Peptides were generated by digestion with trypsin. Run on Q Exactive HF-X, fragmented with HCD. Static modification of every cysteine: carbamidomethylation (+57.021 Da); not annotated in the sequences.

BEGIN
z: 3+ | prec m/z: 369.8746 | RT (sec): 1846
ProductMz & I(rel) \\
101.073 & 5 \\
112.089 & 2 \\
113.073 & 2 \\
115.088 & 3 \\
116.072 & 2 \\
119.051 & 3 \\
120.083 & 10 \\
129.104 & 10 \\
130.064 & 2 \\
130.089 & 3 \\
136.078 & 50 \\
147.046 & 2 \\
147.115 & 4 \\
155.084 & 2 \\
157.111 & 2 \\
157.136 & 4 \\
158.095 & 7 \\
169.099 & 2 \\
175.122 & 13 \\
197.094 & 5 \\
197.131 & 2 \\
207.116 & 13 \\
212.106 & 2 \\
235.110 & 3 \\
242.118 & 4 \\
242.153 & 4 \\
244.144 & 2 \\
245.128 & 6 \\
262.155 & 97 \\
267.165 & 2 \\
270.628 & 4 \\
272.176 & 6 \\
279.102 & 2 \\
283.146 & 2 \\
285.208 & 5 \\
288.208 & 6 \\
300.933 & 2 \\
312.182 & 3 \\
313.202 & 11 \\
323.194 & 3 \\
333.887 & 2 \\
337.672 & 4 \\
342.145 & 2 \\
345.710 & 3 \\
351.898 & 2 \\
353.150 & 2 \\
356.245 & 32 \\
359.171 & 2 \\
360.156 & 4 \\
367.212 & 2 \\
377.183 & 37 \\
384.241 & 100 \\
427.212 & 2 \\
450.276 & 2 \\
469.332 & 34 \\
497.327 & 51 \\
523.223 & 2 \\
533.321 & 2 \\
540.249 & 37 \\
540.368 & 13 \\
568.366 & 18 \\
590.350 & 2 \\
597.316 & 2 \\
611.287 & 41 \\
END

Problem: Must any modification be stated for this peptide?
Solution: No.

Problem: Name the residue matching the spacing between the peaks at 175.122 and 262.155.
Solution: Delta = 87.033; match: serine (S) (residue mass 87.032).

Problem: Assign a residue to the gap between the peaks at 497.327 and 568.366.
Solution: The gap amounts to 71.039; the matching residue is alanine (A) at residue mass 71.037.

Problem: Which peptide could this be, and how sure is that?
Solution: RGVAIAYDSR, 0.99

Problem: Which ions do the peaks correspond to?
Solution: 175.122 y1 | 262.155 y2 | 377.183 y3 | 540.249 y4 | 270.628 y4²⁺ | 611.287 y5 | 313.202 b3 | 384.241 b4 | 497.327 b5 | 568.366 b6 | 157.111 y1-H2O | 158.095 y1-NH3 | 244.144 y2-H2O | 245.128 y2-NH3 | 359.171 y3-H2O | 360.156 y3-NH3 | 523.223 y4-NH3 | 367.212 b4-NH3 | 285.208 a3 | 356.245 a4 | 469.332 a5 | 540.368 a6 | 207.116 int. AY-CO | 235.110 int. AY | 279.102 int. YD | 112.089 R-NH3 immonium | 136.078 Y immonium